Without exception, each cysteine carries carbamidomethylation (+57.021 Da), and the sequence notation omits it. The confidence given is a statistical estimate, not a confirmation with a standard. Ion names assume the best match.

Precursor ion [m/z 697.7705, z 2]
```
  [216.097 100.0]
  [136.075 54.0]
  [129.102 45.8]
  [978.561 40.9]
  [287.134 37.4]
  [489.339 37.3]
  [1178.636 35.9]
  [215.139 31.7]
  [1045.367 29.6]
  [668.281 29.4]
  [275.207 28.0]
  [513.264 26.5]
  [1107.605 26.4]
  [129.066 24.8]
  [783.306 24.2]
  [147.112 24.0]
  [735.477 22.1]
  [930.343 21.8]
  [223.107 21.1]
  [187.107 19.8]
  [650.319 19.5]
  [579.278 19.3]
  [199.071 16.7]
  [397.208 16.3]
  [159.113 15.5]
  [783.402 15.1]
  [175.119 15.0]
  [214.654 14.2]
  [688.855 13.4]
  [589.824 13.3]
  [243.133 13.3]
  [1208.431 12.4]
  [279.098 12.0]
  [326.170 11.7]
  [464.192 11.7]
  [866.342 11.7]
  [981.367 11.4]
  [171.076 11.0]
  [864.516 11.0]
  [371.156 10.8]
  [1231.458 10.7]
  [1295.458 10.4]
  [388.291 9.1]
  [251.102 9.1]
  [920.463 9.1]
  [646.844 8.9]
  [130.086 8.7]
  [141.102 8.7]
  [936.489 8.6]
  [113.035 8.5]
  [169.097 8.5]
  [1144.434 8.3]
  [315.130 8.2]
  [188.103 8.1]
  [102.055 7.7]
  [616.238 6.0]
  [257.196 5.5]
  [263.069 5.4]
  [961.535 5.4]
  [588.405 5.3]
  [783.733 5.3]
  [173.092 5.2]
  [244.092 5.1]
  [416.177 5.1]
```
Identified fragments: 175.12 is y1 +R, 464.19 is y3 +CE, 668.28 is y5 +GF, 783.31 is y6 +D, 930.34 is y7 +M[+15.9949], 1045.37 is y8 +D, 1208.43 is y9 +Y, 1295.46 is y10 +S, 187.11 is b2 +VS, 287.13 is y2-NH3, 866.34 is y7-CH4SO, 981.37 is y8-CH4SO, 1144.43 is y9-CH4SO, 1231.46 is y10-CH4SO, 169.10 is b2-H2O, 159.11 is a2, 102.06 is immonium E, 136.08 is immonium Y
Plausible peptides:
1. VSYDM[+15.9949]DGFCER - 99%
Modifications: oxidation on M5
Chemical formula: C57H83N15O22S2
Monoisotopic mass: 1393.5279 Da
Precursor mass error: -1.0 ppm
Intensity explained: 30%
Backbone bonds with an ion: 8 of 10
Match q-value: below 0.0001
Protein match: Unconventional myosin-Ie (Myo1e, E9Q634)
Location: 511-521
Precursor neutral mass: 1393.526 Da
Order not fixed by the main ion series: G7-F8, C9-E10
Probably mixed in: TNAENEFVTIKK (2+, m/z 697.37): 147.11 is y1, 216.10 is b2, 275.21 is y2, 388.29 is y3, 416.18 is b4, 489.34 is y4, 588.41 is y5, 735.48 is y6, 864.52 is y7, 978.56 is y8, 1107.61 is y9, 1178.64 is y10

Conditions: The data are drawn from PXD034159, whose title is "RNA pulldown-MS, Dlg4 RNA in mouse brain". The sample was obtained from Mus musculus. Experimental condition: material: brain lysate; extract: RNA pulldown eluate (biotin elution). Digest: trypsin. Instrument = Q Exactive HF.